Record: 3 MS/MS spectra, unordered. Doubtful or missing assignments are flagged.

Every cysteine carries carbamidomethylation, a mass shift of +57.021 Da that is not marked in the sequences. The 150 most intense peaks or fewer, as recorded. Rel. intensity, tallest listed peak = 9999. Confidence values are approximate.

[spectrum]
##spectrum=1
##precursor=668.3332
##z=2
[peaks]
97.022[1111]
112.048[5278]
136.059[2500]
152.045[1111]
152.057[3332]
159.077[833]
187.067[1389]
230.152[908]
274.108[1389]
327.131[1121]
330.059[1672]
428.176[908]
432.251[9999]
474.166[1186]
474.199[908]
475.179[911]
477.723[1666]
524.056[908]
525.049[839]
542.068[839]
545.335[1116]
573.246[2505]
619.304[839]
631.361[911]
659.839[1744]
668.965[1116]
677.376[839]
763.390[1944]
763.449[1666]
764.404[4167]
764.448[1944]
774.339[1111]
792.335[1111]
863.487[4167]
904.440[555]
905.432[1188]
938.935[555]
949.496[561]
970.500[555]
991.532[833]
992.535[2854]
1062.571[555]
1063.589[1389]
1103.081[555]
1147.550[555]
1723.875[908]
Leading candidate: ADSAEVSMIPSTK
Conf.: fairly confident, 90%
Share of listed intensity explained: 29%
Cleavages seen: 6 of 12
From protein: Probable transcriptional regulatory protein YebC (yebC, P67176)
Residues: 193-205
Residues whose order the peaks leave open: A1-S3, S7-M8, P10-K13
Explained peaks:
y_4	432.251
b_6	573.246
y_7	763.390
b_3	274.108
b_4-H2O	327.131
y_5	545.335
y_2-H2O	230.152
b_5	474.199
a_2	159.077
y_9	991.532
y_10	1062.571

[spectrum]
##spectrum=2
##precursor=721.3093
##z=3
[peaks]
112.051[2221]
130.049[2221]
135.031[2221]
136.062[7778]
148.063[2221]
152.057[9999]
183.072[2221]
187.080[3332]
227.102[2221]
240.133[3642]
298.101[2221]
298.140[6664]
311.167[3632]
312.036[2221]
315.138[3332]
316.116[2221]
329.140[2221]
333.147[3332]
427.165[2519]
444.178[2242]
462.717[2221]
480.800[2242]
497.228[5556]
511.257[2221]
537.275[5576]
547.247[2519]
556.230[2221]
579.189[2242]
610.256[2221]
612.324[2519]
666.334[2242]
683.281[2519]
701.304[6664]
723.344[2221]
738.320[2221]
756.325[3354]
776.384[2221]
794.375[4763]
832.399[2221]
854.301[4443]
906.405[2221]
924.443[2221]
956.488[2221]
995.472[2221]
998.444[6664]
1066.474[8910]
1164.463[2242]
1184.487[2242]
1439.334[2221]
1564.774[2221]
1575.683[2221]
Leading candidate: EATEQS[+79.9663]QPAAAPEAPAAEQGE
Conf.: leaning, 75%
Next best: EAT[+79.9663]EQSQPAAAPEAPAAEQGE, doubtful, 15%
From protein: Polyribonucleotide nucleotidyltransferase (pnp, Q8X9M3)
Residues: 691-711
Explained peaks (top candidate):
b_11-H3PO4	1066.474
int APE	298.140
y_7	701.304
y_10	998.444
b_7	854.301
b_7-H3PO4	756.325
y_3-H2O	315.138
y_3	333.147
y_4-H2O	444.178
b_11	1164.463
y_1-H2O	130.049
y_1	148.063
y_3-NH3	316.116

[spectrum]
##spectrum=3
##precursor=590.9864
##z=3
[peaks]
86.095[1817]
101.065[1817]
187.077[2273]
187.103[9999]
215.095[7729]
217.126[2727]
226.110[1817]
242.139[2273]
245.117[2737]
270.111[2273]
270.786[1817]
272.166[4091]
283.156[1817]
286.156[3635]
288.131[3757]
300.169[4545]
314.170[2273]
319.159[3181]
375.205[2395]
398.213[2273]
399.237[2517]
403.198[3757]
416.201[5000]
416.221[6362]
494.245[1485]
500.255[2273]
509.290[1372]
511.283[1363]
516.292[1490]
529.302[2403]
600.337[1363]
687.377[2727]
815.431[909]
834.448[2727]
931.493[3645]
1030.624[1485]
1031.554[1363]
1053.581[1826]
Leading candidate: DVVWLQVPFSALPGDK
Conf.: confident, 99%
Share of listed intensity explained: 38%
Cleavages seen: 9 of 15
From protein: Glycine betaine/proline betaine-binding periplasmic protein (proX, P0AFM3)
Residues: 223-238
Residues whose order the peaks leave open: D1-V3, L5-V7, G14-K16
Explained peaks:
y_4	416.221
int PFSA	403.198
y_9	931.493
y_3	319.159
y_2-NH3	245.117
y_7	687.377
y_8	834.448
y_5	529.302
int PGD	270.111
b_3	314.170
y_4-H2O	398.213
b_4	500.255
imm L/I	86.095
y_5-H2O	511.283
y_6	600.337

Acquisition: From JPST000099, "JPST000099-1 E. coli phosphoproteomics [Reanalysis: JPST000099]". Species of origin: Escherichia coli. Cleaved with trypsin. Spectra were acquired on TripleTOF 5600.